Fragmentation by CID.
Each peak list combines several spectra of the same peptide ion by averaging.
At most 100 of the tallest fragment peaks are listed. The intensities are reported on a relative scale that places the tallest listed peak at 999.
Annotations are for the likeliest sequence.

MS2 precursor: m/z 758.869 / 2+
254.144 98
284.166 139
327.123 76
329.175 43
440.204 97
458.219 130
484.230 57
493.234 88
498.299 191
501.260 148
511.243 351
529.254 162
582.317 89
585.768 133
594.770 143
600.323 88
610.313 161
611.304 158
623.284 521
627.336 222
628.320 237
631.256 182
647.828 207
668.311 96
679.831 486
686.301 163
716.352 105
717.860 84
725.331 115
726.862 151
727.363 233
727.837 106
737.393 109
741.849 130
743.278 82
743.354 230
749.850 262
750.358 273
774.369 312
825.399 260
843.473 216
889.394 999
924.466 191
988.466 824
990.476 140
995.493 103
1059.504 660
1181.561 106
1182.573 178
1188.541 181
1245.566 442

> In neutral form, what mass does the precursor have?
1515.723 Da, which is the difference m/z − 1.00728 multiplied by 2.

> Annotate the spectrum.
284.166 -> y2, 498.299 -> y4, 627.336 -> y5, 774.369 -> y6, 889.394 -> y7, 988.466 -> y8, 1059.504 -> y9, 1188.541 -> y10, 594.770 -> y10^2, 1245.566 -> y11, 623.284 -> y11^2, 679.831 -> y12^2, 329.175 -> b4, 458.219 -> b5, 529.254 -> b6, 628.320 -> b7, 743.354 -> b8, 825.399 -> y7-CH4SO, 924.466 -> y8-CH4SO, 995.493 -> y9-CH4SO, 585.768 -> y10-H2O^2, 1181.561 -> y11-CH4SO, 647.828 -> y12-CH4SO^2, 254.144 -> b3-H2O, 440.204 -> b5-H2O, 511.243 -> b6-H2O, 610.313 -> b7-H2O, 725.331 -> b8-H2O, 501.260 -> a6, 600.323 -> a7, 726.862 -> prec-CH4SO^2, 749.850 -> prec-H2O^2, 750.358 -> prec-NH3^2, 727.363 -> prec-CH4SO^2+i

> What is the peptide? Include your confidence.
GTLGEAVDM[Oxidation]ETIHK
Confidence: 0.99

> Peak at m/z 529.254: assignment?
m/z 529.254 corresponds to b6, i.e. the first 6 residues (GTLGEA), charge 1+.

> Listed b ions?
b4, b5, b6, b7 and b8.